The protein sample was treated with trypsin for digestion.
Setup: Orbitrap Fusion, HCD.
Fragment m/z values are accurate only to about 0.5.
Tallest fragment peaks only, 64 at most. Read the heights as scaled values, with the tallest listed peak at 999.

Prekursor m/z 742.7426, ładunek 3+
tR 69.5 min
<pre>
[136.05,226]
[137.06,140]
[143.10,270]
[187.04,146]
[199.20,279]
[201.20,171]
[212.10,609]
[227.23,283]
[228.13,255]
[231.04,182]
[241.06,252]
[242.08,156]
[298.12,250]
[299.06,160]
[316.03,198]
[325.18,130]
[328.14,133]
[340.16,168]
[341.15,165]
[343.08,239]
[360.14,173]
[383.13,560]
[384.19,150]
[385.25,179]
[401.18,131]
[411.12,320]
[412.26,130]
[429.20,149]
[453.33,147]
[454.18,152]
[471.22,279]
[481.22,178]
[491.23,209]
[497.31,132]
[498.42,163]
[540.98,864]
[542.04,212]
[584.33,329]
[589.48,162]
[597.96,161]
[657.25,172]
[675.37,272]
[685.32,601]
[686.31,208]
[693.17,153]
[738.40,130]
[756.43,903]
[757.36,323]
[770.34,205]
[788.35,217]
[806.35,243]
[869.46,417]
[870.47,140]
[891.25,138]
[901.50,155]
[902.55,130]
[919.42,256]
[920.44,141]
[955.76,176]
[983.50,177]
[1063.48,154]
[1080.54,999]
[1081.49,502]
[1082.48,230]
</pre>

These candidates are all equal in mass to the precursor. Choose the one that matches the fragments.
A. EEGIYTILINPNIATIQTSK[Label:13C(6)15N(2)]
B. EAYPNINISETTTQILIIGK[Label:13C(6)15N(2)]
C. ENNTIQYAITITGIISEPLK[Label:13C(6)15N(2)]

A, sequence EEGIYTILINPNIATIQTSK[Label:13C(6)15N(2)]. The b and y ions that match come to 17 for A, 4 for B and 0 for C.

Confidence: confident, 99%
Peak annotations: 1080.54 y_10; 756.43 y_7; 540.98 y_10^2; 685.32 y_6; 1081.49 y_10 13C; 869.46 y_8; 584.33 y_5; 757.36 y_7 13C; 411.12 b_4-H2O; 471.22 y_4; 919.42 b_8; 241.06 b_2-H2O; 806.35 b_7; 343.08 y_3; 136.05 imm(Y); 788.35 b_7-H2O; 686.31 y_6 13C; 316.03 b_3; 231.04 a_2; 983.50 y_9; 597.96 y_11^2; 242.08 y_2; 693.17 b_6; 454.18 y_4-NH3; 429.20 b_4; 920.44 b_8 13C; 870.47 y_8 13C; 401.18 a_4; 738.40 y_7-H2O; 325.18 y_3-H2O